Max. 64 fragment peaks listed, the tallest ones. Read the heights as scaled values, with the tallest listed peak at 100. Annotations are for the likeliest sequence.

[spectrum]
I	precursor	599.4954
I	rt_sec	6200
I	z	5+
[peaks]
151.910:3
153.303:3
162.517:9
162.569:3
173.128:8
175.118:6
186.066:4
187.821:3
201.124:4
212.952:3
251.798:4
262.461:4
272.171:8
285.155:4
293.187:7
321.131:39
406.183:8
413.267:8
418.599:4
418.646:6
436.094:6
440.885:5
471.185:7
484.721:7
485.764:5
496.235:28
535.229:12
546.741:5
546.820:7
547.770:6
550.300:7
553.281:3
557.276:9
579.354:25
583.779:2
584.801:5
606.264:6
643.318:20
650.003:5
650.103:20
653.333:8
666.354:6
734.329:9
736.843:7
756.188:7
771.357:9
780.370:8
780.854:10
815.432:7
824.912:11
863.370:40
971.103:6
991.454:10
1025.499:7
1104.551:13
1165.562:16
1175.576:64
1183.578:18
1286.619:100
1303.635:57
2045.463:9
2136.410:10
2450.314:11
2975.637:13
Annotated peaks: int LS-CO 173.128 | y1 175.118 | int LS 201.124 | y3 406.183 | y8(2+) 496.235 | y4 535.229 | b10-H2O(2+) 547.770 | b11-NH3(2+) 583.779 | y5 606.264 | y11-H2O(2+) 643.318 | y6 734.329 | b14-H2O(2+) 736.843 | b7-NH3 780.370 | b15-NH3(2+) 780.854 | y7 863.370 | y8 991.454 | b9 1025.499 | y9 1104.551 | b11-H2O 1165.562 | y10 1175.576 | b11 1183.578 | y11-NH3 1286.619 | y11 1303.635
Candidate sequences:
* KHEALMSDLSAYGSSIQALKEQAEAC[+57.0215]R	90%
Elemental formula: C125H205N37O44S2
Calculated monoisotopic mass: 2992.4383 Da
Precursor mass error: +0.8 ppm
Intensity explained: 59%
Bond coverage: 12 of 26
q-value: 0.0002
Neutral mass: 2992.441 Da
Residues whose order the peaks leave open: K1-L9, S10-A11, Y12-I16, A25-C26

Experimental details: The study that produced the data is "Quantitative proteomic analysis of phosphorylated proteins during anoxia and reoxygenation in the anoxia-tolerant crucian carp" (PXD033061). The biological source of the sample is Carassius carassius. Experimental condition: material: brain; extract: phosphopeptides (TiO2 enrichment). Proteins were digested with trypsin. These spectra were measured on Q Exactive.